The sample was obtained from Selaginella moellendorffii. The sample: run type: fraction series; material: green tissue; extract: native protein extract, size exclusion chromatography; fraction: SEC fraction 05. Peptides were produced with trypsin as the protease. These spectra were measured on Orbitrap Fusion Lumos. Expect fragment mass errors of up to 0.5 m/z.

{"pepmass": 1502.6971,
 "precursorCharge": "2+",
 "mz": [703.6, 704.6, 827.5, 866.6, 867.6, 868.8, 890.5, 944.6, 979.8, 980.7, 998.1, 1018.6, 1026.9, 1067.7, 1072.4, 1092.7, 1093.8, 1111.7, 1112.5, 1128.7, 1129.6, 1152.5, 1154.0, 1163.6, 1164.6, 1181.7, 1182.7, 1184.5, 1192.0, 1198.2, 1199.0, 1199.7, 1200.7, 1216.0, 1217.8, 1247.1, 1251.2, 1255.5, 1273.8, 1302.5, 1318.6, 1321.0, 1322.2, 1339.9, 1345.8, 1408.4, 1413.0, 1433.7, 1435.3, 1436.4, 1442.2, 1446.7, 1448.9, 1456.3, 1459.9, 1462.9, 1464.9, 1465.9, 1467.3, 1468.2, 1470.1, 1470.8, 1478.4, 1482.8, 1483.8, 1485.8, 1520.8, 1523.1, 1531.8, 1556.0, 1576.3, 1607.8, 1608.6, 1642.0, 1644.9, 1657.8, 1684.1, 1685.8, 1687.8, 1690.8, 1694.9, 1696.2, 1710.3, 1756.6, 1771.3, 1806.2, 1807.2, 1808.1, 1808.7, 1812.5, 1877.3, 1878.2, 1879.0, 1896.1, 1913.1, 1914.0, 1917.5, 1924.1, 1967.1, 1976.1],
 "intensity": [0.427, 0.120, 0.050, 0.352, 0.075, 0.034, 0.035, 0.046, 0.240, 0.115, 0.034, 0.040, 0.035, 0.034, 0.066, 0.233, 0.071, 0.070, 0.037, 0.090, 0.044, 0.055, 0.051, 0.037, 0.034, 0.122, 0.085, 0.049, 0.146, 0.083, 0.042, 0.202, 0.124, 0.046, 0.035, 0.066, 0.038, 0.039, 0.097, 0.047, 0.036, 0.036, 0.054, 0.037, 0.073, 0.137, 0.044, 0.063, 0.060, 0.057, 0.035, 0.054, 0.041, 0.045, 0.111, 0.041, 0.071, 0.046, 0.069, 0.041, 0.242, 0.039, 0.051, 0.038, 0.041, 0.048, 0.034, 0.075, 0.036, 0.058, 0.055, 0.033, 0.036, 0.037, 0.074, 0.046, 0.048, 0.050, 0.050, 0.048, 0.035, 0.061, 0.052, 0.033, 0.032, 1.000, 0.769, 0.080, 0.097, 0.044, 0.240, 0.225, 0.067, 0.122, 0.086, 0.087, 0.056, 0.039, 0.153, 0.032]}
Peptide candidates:
1. W(diox)NYDGSSTGQAPGEDSEVILYPQAIFK	35%
2. something unlisted	65%
Neutral mass: 3003.380 Da
Explained peaks: 703.6 (y6), 866.6 (y7 +Y), 979.8 (y8 +L), 1092.7 (y9 +I), 1192.0 (y10 +V), 1321.0 (y11 +E), 1523.1 (y13 +DS), 1806.2 (y16 +PGE), 1877.3 (y17 +A), 1128.7 (b10), 1199.7 (b11 +A), 1482.8 (b14 +PGE), 1913.1 (b18), 1111.7 (b10-NH3), 1181.7 (b11-H2O), 1464.9 (b14-H2O), 1896.1 (b18-NH3), 704.6 (y6 isotope), 867.6 (y7 isotope), 980.7 (y8 isotope), 1093.8 (y9 isotope), 1112.5 (b10-NH3 isotope), 1129.6 (b10 isotope), 1200.7 (b11 isotope), 1483.8 (b14 isotope), 1807.2 (y16 isotope), 1878.2 (y17 isotope), 1914.0 (b18 isotope)